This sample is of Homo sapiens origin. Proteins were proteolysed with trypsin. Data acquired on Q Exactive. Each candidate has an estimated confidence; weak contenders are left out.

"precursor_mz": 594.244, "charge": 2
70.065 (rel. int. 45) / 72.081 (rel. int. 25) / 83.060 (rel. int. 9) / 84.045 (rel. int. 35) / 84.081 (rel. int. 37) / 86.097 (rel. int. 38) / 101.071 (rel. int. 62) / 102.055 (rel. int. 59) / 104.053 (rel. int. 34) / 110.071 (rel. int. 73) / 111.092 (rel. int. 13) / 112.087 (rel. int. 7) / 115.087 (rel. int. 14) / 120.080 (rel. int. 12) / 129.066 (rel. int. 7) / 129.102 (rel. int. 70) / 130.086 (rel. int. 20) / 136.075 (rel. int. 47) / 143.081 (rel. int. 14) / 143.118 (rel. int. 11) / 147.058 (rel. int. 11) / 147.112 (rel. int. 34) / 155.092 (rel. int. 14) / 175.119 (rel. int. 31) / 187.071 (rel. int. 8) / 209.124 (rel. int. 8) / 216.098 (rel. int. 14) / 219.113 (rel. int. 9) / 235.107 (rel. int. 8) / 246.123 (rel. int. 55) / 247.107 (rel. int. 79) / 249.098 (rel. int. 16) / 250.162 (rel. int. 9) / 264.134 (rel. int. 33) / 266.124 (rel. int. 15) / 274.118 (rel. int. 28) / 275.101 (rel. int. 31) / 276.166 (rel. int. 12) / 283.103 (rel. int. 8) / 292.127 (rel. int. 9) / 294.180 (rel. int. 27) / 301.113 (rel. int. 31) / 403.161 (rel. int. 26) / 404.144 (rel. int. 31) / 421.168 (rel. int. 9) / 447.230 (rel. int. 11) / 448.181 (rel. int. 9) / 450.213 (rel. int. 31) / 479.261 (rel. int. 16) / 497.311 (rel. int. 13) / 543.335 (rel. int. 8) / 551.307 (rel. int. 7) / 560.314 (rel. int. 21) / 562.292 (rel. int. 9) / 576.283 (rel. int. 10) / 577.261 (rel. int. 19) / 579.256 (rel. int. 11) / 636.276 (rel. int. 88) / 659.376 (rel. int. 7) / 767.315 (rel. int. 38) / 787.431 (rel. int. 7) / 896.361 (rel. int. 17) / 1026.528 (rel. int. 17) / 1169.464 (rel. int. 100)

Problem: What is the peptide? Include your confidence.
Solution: QYEMGEC[Propionamide]TR
P(correct): 99%
Could also be: none close

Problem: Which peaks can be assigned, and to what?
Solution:
- 84.045: imm. E-H2O
- 101.071: a(1)
- 102.055: imm. E
- 104.053: imm. M
- 112.087: imm. R-NH3
- 136.075: imm. Y
- 175.119: y(1)
- 264.134: a(2)
- 274.118: b(2)-H2O
- 275.101: b(2)-NH3
- 276.166: y(2)
- 292.127: b(2)
- 403.161: b(3)-H2O
- 404.144: b(3)-NH3
- 421.168: b(3)
- 450.213: y(3)
- 579.256: y(4)
- 636.276: y(5)
- 767.315: y(6)
- 896.361: y(7)

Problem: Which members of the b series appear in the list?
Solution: b2 and b3.

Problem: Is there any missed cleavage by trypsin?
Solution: Zero.